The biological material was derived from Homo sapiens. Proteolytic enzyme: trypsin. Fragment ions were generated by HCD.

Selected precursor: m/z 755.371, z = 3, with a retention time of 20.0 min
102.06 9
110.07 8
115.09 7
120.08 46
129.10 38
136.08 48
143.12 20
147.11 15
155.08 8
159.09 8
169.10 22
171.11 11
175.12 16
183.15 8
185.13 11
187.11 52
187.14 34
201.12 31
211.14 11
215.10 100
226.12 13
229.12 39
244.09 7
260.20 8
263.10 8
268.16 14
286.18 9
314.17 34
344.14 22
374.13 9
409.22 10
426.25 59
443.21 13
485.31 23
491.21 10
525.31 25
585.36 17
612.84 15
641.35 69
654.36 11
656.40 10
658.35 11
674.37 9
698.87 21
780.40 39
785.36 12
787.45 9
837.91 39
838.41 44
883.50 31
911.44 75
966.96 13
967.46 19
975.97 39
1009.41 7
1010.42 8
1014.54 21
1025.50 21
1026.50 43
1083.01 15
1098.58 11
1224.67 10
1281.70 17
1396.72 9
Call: VDVEFDYDGPLMKTEVPGPR
Conf.: 99%
Other candidates: n/a
Modifications: none | Molecular formula: C101H154N24O33S | Backbone bonds with an ion: 14 of 19 | Protein match: 4-aminobutyrate aminotransferase, mitochondrial (ABAT, P80404) | Taxon: Homo sapiens | Measured neutral mass: 2263.091 Da | Order not fixed by the main ion series: P10-L11, K13-E15, P17-P19
Ion assignments: 215.10 = b2; 911.44 = y16^2+; 641.35 = y12^2+; 426.25 = y4; 187.11 = a2; 136.08 = immonium Y; 120.08 = immonium F; 838.41 = y15^2+ isotope; 780.40 = y14^2+; 975.97 = y17^2+; 837.91 = y15^2+; 229.12 = int. VE; 314.17 = b3; 201.12 = int. VE-CO; 883.50 = y8; 525.31 = y5; 344.14 = int. DVE; 698.87 = y13^2+; 1014.54 = y9; 1025.50 = y18^2+; 967.46 = y17-H2O^2+ isotope; 1281.70 = y12; 175.12 = y1; 612.84 = y11^2+; 1083.01 = y19^2+; 268.16 = int. GPL; 966.96 = y17-H2O^2+; 443.21 = b4; 211.14 = int. PL; 409.22 = y4-NH3; 1224.67 = y11; 491.21 = int. DVEF; 286.18 = a3; 1396.72 = y13; 102.06 = immonium E; 183.15 = int. PL-CO; 155.08 = int. GP; 263.10 = int. FD